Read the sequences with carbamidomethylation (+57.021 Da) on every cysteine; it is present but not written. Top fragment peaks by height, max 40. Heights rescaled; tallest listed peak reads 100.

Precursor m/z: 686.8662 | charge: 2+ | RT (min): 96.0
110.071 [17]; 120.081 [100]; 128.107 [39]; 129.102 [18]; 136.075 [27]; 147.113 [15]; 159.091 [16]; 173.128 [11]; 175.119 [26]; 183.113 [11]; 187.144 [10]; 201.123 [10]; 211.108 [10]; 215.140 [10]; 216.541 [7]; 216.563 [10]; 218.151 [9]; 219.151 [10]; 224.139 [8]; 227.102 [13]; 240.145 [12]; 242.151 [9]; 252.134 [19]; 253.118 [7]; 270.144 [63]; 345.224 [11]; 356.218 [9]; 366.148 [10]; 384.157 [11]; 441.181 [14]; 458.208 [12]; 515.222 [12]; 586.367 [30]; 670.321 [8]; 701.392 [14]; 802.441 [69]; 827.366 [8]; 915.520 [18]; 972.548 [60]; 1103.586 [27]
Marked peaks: {"128.107": "a1+", "175.119": "y1+", "187.144": "internal IT-CO", "215.140": "internal IT", "242.151": "a2+", "252.134": "b2-H2O+", "253.118": "b2-NH3+", "270.144": "b2+", "345.224": "y3+", "384.157": "b3-NH3+", "441.181": "b4-NH3+", "458.208": "b4+", "586.367": "y5+", "701.392": "y6+", "802.441": "y7+", "915.520": "y8+", "972.548": "y9+", "1103.586": "y10+"}
Sequence: [+42.0106]-LNMGITDLQGLR (65%); else something else (35%)

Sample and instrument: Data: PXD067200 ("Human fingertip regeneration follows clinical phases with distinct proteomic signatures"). Sample species: Homo sapiens. Human fingertip amputations were treated with a silicone finger cap with a reservoir from which wound fluid was collected at regular intervals during regeneration. Wound fluid proteomes were profiled by gel-based LC-MS/MS to characterize four clinically defined regeneration phases (coagulation, hypergranulation, proliferation, epithelialization). Each wound fluid sample was separated on a gel and cut into several regions that were measured separately. Sample conditions: material: wound fluid; clinical group: fingertip amputation wound; treatment: silicone finger cap. The proteins were cleaved with trypsin. Which instrument? Q Exactive HF.